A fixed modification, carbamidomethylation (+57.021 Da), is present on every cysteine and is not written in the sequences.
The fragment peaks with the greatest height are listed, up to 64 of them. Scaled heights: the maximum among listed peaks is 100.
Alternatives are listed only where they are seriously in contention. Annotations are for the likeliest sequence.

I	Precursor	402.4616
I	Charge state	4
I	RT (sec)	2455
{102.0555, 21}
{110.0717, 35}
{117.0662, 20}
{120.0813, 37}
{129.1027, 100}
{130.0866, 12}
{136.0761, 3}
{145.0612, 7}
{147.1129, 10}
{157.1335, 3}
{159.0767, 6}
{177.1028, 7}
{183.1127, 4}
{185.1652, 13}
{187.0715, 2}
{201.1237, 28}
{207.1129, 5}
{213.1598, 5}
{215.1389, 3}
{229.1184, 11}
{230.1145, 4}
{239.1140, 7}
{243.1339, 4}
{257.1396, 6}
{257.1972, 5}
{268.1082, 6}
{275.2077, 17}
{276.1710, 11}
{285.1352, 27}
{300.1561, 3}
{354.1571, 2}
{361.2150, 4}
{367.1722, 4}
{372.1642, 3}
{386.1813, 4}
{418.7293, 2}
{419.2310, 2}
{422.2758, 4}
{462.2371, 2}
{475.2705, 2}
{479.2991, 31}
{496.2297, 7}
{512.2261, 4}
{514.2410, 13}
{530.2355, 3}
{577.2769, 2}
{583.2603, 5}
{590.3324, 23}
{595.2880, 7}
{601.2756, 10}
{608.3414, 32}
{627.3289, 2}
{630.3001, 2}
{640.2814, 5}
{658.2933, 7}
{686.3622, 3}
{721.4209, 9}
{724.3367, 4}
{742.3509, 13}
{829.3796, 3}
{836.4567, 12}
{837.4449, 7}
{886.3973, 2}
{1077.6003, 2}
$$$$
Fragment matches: 147.11: y1 | 275.21: y2 | 422.28: y3 | 479.30: y4 | 608.34: y5 | 721.42: y6 | 361.22: y6^2 | 836.46: y7 | 418.73: y7^2 | 475.27: y8^2 | 1077.60: y10 | 145.06: b2 | 530.24: b5 | 658.29: b7 | 886.40: b9 | 129.10: y1-H2O | 130.09: y1-NH3 | 257.20: y2-H2O | 590.33: y5-H2O | 512.23: b5-H2O | 640.28: b7-H2O | 117.07: a2 | 630.30: a7 | 159.08: internal-TG | 187.07: internal-EG | 201.12: internal-LD-CO | 215.14: internal-LE-CO | 229.12: internal-LD | 230.11: internal-TGA | 239.11: internal-HT | 243.13: internal-LE | 257.14: internal-FH-CO | 276.17: internal-FK | 285.14: internal-FH | 300.16: internal-ALD | 354.16: internal-SFH-H2O | 367.17: internal-HTGA | 372.16: internal-SFH | 386.18: internal-FHT | 462.24: internal-EGFK | 102.06: immonium E | 110.07: immonium H | 120.08: immonium F
Peptide call: GSFHTGALDLEGFKK [high]
Elemental formula: C73H111N19O22 | Calculated mass: 1605.8151 Da | Bond coverage: 10 of 14 | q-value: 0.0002 | Source protein: Thioredoxin (TPE_1980, S6A8U8) | Neutral mass: 1605.817 Da | Residues the ladder does not order: G1-S2, F3-T5, G6-A7

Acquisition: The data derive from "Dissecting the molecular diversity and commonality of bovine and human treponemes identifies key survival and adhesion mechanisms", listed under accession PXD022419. Conditions of this sample: organism: Treponema pedis; material: cell pellet. Protein cleavage by trypsin. Data acquired on Q Exactive.